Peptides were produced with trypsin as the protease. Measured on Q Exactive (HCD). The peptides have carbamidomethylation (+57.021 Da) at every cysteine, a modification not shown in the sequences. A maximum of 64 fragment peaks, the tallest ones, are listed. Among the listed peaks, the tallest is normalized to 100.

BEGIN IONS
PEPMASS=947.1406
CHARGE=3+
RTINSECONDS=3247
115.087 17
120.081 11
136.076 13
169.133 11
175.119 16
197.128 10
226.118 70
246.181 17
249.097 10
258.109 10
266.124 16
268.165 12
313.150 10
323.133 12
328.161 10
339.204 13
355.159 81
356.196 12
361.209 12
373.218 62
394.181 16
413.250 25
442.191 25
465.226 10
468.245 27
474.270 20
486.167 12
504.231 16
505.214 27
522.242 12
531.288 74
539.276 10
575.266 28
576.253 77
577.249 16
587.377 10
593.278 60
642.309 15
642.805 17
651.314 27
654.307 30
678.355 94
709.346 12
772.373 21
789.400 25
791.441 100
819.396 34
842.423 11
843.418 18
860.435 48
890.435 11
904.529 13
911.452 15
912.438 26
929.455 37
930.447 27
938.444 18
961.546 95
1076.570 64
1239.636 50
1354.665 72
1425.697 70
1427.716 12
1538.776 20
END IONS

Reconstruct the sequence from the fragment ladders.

The precursor at m/z 947.1406 with charge 3+ has a neutral mass of 2838.400 Da.

y ladder as read from the C-terminus, with water plus a proton (19.018) as the base:
y1 175.119: +156.101 = R
y3 373.218: +198.099 = perhaps P + T (order unknown)
y4 474.270: +101.052 = T
y5 531.288: +57.018 = G
y6 678.355: +147.067 = F
y7 791.441: +113.086 = L/I
y8 904.529: +113.088 = L/I
y9 961.546: +57.017 = G
y10 1076.570: +115.024 = D
y11 1239.636: +163.066 = Y
y12 1354.665: +115.029 = D
y13 1425.697: +71.032 = A
y14 1538.776: +113.079 = L/I
Going from the last y ion to the whole peptide (MH+): 1300.63 = an unread stretch

Series: b; read from: N-terminus; start: a proton (1.007):
b2 266.124: +265.117 = perhaps H + Q (order unknown)
b3 394.181: +128.057 = Q
b4 522.242: +128.061 = Q
b5 593.278: +71.036 = A
b7 789.400: +196.122 = perhaps P + V (order unknown)
b8 860.435: +71.035 = A

Given the precursor mass, the b ion at 860.435 and the y ion at 1538.776 break bonds that are 441.20 apart: an unread stretch

From these steps alone: <gap 265.117>QQA<gap 196.122>A<gap 441.20>LADYDGLLFGT<gap 198.099>R. L = Leu or Ile.

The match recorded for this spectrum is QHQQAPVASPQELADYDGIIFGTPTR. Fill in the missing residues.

265.117 Da is QH, whose residues add up to 265.117.
196.122 Da is PV, whose residues add up to 196.121.
441.20 Da is SPQE, whose residues add up to 441.186.
198.099 Da is PT, whose residues add up to 198.100.
Peptide mass: 2838.394 Da (calculated).

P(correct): 99%
Labelled peaks: {"imm(F)": 120.081, "imm(Y)": 136.076, "internal PV-CO": 169.133, "y1": 175.119, "internal PV": 197.128, "internal PQ": 226.118, "b2-NH3": 249.097, "internal QE": 258.109, "b2": 266.124, "internal APV": 268.165, "internal SPQ": 313.150, "internal QQA": 328.161, "internal APVA": 339.204, "internal PQE": 355.159, "y3-NH3": 356.196, "y3": 373.218, "b3": 394.181, "internal SPQE": 442.191, "internal PQEL": 468.245, "y4": 474.270, "b4-H2O": 504.231, "b4-NH3": 505.214, "b4": 522.242, "y5": 531.288, "b5-H2O": 575.266, "b5-NH3": 576.253, "b5": 593.278, "b12-H2O²⁺": 642.309, "b12-NH3²⁺": 642.805, "b12²⁺": 651.314, "internal PQELAD": 654.307, "y6": 678.355, "b7-NH3": 772.373, "b7": 789.400, "y7": 791.441, "b8-H2O": 842.423, "b8-NH3": 843.418, "b8": 860.435, "y8": 904.529, "b9-H2O": 929.455, "b9-NH3": 930.447, "y9": 961.546, "y10": 1076.570, "y11": 1239.636, "y12": 1354.665, "y13": 1425.697, "y14": 1538.776}